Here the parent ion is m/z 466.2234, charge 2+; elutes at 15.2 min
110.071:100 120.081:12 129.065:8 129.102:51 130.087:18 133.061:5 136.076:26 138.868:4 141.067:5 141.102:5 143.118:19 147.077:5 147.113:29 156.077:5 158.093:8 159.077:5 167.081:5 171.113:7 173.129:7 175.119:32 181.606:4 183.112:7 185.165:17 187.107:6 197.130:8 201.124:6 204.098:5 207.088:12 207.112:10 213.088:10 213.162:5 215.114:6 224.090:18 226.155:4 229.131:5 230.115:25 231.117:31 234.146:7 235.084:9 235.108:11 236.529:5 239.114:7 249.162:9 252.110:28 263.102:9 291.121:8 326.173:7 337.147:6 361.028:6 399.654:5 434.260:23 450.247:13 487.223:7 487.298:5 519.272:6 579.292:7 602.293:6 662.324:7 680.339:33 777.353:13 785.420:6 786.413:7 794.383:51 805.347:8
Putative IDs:
1. HNTEAFGR: 0.99
Calculated mass: 930.4308 Da
Precursor mass error: +1.6 ppm
Share of listed intensity explained: 38%
Order taken from the database: A5-G7
Fragment ions: 175.119 y1; 450.247 y4; 579.292 y5; 680.339 y6; 794.383 y7; 252.110 b2; 158.093 y1-NH3; 215.114 y2-NH3; 662.324 y6-H2O; 777.353 y7-NH3; 235.084 b2-NH3; 110.071 H immonium; 120.081 F immonium

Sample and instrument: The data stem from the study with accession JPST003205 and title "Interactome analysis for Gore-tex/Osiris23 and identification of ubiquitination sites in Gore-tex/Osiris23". Sample organism: Drosophila melanogaster. Sample conditions: strain: Schneider 2 (S2) cells; material: cultured cells; medium: Sf-900II serum-free medium. Cleavage enzyme: trypsin.